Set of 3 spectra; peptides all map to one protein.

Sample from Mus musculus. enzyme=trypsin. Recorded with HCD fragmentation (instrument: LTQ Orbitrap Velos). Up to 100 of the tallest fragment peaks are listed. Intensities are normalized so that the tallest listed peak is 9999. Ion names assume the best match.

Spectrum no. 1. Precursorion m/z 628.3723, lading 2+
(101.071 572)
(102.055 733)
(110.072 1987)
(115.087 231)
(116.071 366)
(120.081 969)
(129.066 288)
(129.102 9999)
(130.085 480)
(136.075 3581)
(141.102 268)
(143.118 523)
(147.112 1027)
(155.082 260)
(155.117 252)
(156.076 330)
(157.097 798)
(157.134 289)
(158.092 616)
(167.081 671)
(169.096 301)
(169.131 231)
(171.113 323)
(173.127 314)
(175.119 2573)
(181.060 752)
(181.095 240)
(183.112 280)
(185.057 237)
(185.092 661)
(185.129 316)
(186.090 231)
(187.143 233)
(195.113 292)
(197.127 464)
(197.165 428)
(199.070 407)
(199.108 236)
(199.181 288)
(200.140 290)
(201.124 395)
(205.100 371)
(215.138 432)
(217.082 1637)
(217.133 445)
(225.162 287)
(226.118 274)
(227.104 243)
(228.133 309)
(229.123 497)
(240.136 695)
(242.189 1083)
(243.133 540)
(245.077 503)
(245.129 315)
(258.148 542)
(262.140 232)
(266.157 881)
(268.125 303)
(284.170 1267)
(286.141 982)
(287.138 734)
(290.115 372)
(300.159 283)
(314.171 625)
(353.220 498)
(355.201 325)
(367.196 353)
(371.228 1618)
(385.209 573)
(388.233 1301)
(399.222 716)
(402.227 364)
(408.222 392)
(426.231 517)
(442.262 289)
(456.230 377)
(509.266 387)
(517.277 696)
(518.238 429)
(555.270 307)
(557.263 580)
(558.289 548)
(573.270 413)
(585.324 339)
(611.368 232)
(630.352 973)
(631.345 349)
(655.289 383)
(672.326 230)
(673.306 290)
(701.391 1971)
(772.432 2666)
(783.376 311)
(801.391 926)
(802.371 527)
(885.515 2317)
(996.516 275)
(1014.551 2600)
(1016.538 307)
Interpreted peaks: 175.119 y1 +R | 388.233 y4 +AAA | 517.277 y5 +E | 630.352 y6 +L | 701.391 y7 +A | 772.432 y8 +A | 885.515 y9 +L | 1014.551 y10 +E | 242.189 b2 +LK | 371.228 b3 +E | 158.092 y1-NH3 | 225.162 b2-NH3 | 353.220 b3-H2O | 314.171 internal-ELA | 385.209 internal-ELAA | 102.055 E immonium
Peptide call: LKELAALEAAAR, near certain

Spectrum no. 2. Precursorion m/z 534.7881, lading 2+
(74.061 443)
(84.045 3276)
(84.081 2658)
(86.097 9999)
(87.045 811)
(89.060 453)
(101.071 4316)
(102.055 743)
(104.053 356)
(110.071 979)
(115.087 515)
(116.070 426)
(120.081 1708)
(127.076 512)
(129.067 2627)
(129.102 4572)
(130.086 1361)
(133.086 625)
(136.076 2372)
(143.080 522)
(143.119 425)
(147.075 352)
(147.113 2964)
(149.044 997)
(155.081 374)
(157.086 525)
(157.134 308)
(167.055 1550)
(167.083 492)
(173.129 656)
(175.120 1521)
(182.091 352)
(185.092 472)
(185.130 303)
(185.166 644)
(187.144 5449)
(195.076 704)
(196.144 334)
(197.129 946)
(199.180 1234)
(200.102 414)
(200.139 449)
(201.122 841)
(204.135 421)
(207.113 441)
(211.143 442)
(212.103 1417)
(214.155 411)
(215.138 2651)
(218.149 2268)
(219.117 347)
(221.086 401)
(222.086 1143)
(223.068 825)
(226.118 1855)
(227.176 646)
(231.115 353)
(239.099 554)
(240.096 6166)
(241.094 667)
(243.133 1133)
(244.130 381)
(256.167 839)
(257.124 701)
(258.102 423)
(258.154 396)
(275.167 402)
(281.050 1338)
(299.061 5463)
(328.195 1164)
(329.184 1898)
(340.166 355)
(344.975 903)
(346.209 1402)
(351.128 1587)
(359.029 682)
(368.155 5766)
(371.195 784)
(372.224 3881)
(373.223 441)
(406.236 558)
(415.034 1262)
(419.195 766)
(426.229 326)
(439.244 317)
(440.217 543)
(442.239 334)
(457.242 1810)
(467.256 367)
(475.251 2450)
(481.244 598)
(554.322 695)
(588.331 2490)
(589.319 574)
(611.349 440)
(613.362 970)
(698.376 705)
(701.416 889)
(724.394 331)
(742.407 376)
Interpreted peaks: 147.113 y1 +K | 218.149 y2 +A | 346.209 y3 +Q | 475.251 y4 +E | 588.331 y5 +L | 701.416 y6 +L | 240.096 b2 +(pyro)-QQ | 368.155 b3 +Q | 481.244 b4 +L | 129.102 y1-H2O | 130.086 y1-NH3 | 200.139 y2-H2O | 201.122 y2-NH3 | 328.195 y3-H2O | 329.184 y3-NH3 | 457.242 y4-H2O | 406.236 y7-H2O^2 | 222.086 b2-H2O | 223.068 b2-NH3 | 351.128 b3-NH3 | 84.045 a1 | 212.103 a2 | 340.166 a3 | 84.081 K-NH3 immonium | 86.097 L/I immonium | 101.071 Q immonium | 102.055 E immonium
Peptide call: (pyro)-QQQLLEQAK, near certain

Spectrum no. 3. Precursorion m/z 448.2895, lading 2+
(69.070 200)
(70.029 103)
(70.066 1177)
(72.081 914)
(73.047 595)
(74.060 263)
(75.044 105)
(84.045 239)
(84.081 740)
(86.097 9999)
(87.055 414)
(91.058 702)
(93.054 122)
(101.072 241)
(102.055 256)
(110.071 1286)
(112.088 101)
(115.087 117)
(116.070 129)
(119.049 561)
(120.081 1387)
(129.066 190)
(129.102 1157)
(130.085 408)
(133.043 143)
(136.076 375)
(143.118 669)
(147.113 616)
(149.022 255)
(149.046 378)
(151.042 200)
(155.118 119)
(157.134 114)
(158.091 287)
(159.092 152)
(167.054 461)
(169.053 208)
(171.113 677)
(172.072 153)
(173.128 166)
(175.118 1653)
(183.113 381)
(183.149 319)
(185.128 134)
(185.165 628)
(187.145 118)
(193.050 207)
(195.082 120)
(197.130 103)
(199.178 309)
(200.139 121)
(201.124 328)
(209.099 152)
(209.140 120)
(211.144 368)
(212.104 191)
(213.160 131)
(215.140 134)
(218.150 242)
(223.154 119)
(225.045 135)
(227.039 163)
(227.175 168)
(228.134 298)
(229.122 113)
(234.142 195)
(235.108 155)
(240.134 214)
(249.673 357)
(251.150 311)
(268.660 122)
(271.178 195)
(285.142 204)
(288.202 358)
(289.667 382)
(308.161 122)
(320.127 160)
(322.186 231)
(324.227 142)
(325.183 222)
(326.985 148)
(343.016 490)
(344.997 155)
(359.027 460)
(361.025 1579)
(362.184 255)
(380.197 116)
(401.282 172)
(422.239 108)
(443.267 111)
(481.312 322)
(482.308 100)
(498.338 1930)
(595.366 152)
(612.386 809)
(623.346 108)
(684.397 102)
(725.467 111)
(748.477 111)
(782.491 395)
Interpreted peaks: 175.118 y1 +R | 288.202 y2 +L | 401.282 y3 +L | 498.338 y4 +P | 249.673 y4^2 | 612.386 y5 +N | 725.467 y6 +I | 782.491 y7 +G | 171.113 b2 +LG | 158.091 y1-NH3 | 271.178 y2-NH3 | 481.312 y4-NH3 | 143.118 a2 | 183.149 internal-PL-CO | 199.178 internal-LL-CO | 200.139 internal-IN-CO | 211.144 internal-PL | 212.104 internal-NP | 227.175 internal-LL | 228.134 internal-IN | 324.227 internal-PLL | 325.183 internal-INP | 70.066 P immonium | 86.097 L/I immonium | 87.055 N immonium | 112.088 R-NH3 immonium
Peptide call: LGINPLLR, near certain

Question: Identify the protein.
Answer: Cyclic nucleotide-gated channel beta-1 (Cngb1, E1AZ71).

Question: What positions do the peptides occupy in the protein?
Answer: LGINPLLR (831-838), LKELAALEAAAR (1212-1223), QQQLLEQAK (1224-1232).

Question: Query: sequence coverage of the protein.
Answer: They account for 29 of the protein's 1325 residues (2%).